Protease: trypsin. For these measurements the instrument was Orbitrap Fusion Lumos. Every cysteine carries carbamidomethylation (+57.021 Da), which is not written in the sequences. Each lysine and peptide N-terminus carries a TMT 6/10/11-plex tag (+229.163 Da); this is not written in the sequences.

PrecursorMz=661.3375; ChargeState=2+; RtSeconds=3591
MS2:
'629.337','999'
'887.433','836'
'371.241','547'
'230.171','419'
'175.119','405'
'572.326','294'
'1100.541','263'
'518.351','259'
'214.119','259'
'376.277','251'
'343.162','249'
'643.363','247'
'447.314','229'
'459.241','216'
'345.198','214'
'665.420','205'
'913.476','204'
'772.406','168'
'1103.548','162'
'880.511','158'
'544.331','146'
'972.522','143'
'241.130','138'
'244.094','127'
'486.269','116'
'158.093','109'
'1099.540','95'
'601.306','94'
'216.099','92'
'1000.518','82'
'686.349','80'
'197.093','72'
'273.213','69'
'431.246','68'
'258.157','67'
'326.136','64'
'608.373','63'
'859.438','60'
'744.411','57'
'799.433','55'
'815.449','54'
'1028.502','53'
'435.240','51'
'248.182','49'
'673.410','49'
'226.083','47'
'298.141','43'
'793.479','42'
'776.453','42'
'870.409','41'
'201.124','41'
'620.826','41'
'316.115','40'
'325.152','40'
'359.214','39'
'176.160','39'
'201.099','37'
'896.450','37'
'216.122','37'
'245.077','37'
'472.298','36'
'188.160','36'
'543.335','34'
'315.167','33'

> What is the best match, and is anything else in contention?
DNLAEDIM(+15.99)R, 99%

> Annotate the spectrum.
y1-NH3 = 158.09 | y1 = 175.12 | intact tag = 230.17 | y2-CH4SO = 258.16 | AED internal = 316.12 | b1 = 345.20 | y3-CH4SO = 371.24 | a2 = 431.25 | y3 = 435.24 | b2 = 459.24 | y4-CH4SO = 486.27 | a3 = 544.33 | b3 = 572.33 | p-CH4SO 2+ = 629.34 | b4 = 643.36 | y6-CH4SO = 686.35 | a5 = 744.41 | b5 = 772.41 | y7-CH4SO = 799.43 | a6 = 859.44 | b6-NH3 = 870.41 | b6 = 887.43 | y8-CH4SO = 913.48 | a7 = 972.52 | b7 = 1000.52

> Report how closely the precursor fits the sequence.
The error is +4.4 ppm, given a calculated m/z of 661.3346.

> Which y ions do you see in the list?
y1 and y3.